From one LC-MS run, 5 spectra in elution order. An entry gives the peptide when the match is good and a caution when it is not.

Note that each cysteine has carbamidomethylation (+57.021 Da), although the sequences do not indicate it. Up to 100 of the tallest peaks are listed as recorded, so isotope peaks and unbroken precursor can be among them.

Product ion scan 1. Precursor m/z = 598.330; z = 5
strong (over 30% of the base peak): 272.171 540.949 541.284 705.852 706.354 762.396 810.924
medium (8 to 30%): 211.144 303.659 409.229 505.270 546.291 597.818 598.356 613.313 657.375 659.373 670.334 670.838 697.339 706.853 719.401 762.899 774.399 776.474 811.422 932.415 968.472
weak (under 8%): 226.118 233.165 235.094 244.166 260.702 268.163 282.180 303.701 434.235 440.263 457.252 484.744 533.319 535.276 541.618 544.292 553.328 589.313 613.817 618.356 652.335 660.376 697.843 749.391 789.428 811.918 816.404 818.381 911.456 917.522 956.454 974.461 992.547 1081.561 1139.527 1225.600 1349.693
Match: NKIMGIYTTDKEQIVFIDTPGIHKPK with an M+1 precursor, probability 0.60; or something else, probability 0.40
Peak identities:
244.166 y2
776.474 y7
992.547 y9
553.328 y10(2+)
544.292 b5
657.375 b6
226.118 b2-NH3

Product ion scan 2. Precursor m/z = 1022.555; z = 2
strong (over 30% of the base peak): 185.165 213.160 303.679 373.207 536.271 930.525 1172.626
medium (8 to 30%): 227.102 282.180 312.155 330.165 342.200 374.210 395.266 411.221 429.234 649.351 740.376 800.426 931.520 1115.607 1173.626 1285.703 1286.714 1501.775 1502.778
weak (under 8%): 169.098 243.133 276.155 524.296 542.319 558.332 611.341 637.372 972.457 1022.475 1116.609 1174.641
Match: VIESLSELGGQPAILYPEK with an M+1 precursor, probability 0.99
Protein match: Ferredoxin--NADP reductase (SMU_869, Q8DUN5)
Peak identities:
276.155 y2
373.207 y3
536.271 y4
649.351 y5
930.525 y8
1115.607 y10
1172.626 y11
1285.703 y12
1501.775 y14
213.160 b2
342.200 b3
429.234 b4
542.319 b5
411.221 b4-H2O
611.341 b6-H2O
740.376 b7-H2O
185.165 a2
169.098 int PA
227.102 int PE
243.133 int IE
282.180 int PAI
312.155 int IES-H2O
330.165 int IES
395.266 int PAIL
374.210 y3 iso1
931.520 y8 iso1
1116.609 y10 iso1
1173.626 y11 iso1
1286.714 y12 iso1
1502.778 y14 iso1

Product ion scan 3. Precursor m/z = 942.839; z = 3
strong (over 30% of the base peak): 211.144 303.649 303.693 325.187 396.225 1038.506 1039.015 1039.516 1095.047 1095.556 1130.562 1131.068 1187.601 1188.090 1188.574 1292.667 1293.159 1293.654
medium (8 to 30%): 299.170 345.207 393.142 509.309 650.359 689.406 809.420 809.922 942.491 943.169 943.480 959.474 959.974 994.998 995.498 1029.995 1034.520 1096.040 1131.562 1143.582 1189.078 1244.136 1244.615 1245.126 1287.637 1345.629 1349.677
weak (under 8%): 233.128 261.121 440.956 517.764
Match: KLPINAISAANDILEIDETDTVTGRR with an M+1 precursor, probability 0.90
Protein match: Glucose-1-phosphate adenylyltransferase subunit GlgD (glgD, A0AAX1K3I5)
Peak identities:
689.406 y6
345.207 y6(2+)
1034.520 y9
517.764 y9(2+)
809.420 y14(2+)
959.474 y17(2+)
994.998 y18(2+)
1038.506 y19(2+)
1095.047 y20(2+)
1130.562 y21(2+)
1187.601 y22(2+)
1244.136 y23(2+)
1292.667 y24(2+)
1244.615 y11-H2O
1029.995 y19-NH3(2+)
211.144 int LP
299.170 int INA
325.187 int PIN
396.225 int PINA
509.309 int PINAI
809.922 y14(2+) iso1
959.974 y17(2+) iso1
995.498 y18(2+) iso1
1039.015 y19(2+) iso1
1039.516 y19(2+) iso2
1095.556 y20(2+) iso1
1131.068 y21(2+) iso1
1131.562 y21(2+) iso2
1293.159 y24(2+) iso1
1293.654 y24(2+) iso2

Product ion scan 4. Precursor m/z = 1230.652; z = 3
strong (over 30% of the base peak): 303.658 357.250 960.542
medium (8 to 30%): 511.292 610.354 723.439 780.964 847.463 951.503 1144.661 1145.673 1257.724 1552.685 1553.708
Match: LANPGKEVVLFVGDGGFQMTNQELAILNGYGVPIK with an M+1 precursor, probability 0.50; or something else, probability 0.50
Peak identities:
357.250 y3
847.463 y8
960.542 y9
1144.661 y11
610.354 int PGKEVV
1145.673 y11 iso1

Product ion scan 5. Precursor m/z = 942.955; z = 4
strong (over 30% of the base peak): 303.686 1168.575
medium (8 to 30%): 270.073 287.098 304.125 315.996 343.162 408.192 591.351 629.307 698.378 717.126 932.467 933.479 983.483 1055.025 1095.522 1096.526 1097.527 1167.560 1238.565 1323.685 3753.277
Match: NGDQPYFMQDTIHLGWN[+0.9840]GWLAFDKEVNPFLSK, probability 0.40; or NGDQPYFMQDTIHLGWNGWLAFDKEVNPFLSK with an M+1 precursor, probability 0.15; or something else, probability 0.45
The 1 Da shift has two readings: isotope or deamidation.
Peak identities (first sequence):
591.351 y5
1323.685 y11
1055.025 y18(2+)
287.098 b3
270.073 b3-NH3
343.162 int EVN
408.192 int PYF

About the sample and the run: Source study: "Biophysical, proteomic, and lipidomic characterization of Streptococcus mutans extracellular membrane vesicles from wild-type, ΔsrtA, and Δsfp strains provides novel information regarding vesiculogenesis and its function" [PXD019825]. The sample comes from Streptococcus mutans serotype C. The digesting enzyme was trypsin. The instrument used was Q Exactive HF.